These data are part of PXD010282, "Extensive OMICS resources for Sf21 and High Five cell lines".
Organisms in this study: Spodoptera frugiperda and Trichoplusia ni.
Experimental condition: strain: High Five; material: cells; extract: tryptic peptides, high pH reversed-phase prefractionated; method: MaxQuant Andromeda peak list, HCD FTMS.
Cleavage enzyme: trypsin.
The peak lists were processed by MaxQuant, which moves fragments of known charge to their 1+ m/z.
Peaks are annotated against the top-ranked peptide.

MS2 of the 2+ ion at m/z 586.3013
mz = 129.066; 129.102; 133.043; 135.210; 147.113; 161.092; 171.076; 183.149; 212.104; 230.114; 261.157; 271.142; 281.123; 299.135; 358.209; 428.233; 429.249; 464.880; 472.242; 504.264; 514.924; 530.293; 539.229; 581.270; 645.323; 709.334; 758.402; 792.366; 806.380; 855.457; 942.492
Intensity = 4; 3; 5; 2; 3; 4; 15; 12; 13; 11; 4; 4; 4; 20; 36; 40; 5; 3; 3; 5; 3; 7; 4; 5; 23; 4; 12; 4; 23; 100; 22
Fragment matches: {"y8+": 855.457, "y8++": 428.233, "y3+": 358.209, "y6+": 645.323, "y9+": 942.492, "b4-H2O+": 299.135, "b3-H2O+": 212.104, "y7+": 758.402, "b3+": 230.114, "y5+": 530.293, "y4+": 429.249, "b2+": 129.066, "y2+": 261.157, "y1+": 147.113, "y1-H2O+": 129.102}
Assignment: GATSPIDTAPNK
Match confidence: 99%
Molecular formula: C49H82N14O19 | Theoretical neutral mass: 1170.5881 Da | Explained intensity: 75% | Bonds covered: 10 of 11 | Protein: Zinc finger CCCH domain-containing protein 18 (LOC113501129, A0A7E5WBB9) | Protein positions: 861-872 | Taxon: Trichoplusia ni | Measured neutral mass: 1170.588 Da | Order taken from the database: G1-A2